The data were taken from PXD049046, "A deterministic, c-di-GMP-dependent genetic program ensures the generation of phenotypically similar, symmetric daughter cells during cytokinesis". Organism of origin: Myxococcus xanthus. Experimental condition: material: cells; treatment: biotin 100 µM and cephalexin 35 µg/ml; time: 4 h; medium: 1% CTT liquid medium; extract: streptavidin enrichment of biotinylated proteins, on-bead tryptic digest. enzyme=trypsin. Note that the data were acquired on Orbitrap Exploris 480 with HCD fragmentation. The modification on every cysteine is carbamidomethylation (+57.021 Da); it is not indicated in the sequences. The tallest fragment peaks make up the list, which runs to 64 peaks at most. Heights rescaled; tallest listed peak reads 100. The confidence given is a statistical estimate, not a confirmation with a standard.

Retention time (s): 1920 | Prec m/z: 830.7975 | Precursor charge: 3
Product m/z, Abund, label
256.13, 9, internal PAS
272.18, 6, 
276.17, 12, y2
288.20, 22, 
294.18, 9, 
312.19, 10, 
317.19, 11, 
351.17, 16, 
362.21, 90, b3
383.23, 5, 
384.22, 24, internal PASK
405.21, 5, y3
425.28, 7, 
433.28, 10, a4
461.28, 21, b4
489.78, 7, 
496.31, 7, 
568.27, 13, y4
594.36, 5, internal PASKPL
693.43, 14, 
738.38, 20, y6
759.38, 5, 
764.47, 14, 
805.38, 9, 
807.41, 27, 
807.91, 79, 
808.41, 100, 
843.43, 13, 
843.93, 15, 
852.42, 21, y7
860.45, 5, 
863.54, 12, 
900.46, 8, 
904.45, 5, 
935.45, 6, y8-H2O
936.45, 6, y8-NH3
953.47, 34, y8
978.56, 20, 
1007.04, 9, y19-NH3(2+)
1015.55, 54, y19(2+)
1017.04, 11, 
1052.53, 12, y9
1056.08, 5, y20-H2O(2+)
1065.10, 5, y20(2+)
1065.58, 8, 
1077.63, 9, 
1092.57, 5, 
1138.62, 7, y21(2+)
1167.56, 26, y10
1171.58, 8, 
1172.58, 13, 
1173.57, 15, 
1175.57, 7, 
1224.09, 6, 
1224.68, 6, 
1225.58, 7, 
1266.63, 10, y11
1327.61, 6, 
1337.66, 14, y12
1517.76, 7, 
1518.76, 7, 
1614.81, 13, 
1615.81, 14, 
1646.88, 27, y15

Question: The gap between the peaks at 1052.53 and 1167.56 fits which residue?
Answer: gap=115.03; residue=aspartate (D); residue mass=115.03

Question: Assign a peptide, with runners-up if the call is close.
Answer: TLFVPASKPLVAVDVTNGLYETR
Probability: 90%

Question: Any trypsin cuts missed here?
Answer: None were missed.

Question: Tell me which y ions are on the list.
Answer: y2, y3, y4, y6, y7, y8, y9, y10, y11, y12, y15, y19, y20 and y21.

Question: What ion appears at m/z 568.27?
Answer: The annotation at m/z 568.27 is y4, which stands for the last 4 residues (YETR), charge 1+.